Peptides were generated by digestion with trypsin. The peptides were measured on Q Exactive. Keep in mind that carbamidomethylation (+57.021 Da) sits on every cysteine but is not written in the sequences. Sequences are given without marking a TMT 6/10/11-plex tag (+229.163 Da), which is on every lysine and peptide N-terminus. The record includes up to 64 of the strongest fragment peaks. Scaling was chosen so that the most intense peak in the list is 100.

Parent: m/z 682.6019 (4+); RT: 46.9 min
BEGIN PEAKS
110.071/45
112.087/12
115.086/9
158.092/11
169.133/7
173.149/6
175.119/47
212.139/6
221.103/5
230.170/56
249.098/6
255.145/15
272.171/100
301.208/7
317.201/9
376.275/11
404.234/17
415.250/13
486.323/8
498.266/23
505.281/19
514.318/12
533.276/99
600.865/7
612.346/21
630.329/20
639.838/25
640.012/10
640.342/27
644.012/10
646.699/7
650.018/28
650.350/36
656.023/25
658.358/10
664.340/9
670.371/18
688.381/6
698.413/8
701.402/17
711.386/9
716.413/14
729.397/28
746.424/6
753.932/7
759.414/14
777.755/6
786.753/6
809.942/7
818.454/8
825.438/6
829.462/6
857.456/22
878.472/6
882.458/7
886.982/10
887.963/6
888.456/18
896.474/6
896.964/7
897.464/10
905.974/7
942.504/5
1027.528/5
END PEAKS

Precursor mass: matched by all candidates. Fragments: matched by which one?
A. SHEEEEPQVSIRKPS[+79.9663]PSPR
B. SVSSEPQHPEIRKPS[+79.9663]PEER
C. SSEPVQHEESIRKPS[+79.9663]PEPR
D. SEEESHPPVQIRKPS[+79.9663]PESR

Option C. How many b and y ions does each candidate match? 3 for A, 2 for B, 11 for C and 2 for D.

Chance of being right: 0.95
Alternative assignments: SSEPVQHEES[+79.9663]IRKPSPEPR (0.05)
Annotated peaks, assuming the first: {"immonium H": 110.071, "immonium R-17": 112.087, "y1-17": 158.092, "y1": 175.119, "tag ion": 230.170, "y2-17": 255.145, "y2": 272.171, "b1": 317.201, "b2": 404.234, "y4": 498.266, "a3": 505.281, "b3": 533.276, "b4": 630.329, "b13^3": 656.023, "y6-98": 664.340, "b14^3": 688.381, "a5": 701.402, "b5-18": 711.386, "b5": 729.397, "y11-98^2": 753.932, "y12-98^2": 818.454, "a6": 829.462, "b6": 857.456, "y13-98^2": 886.982}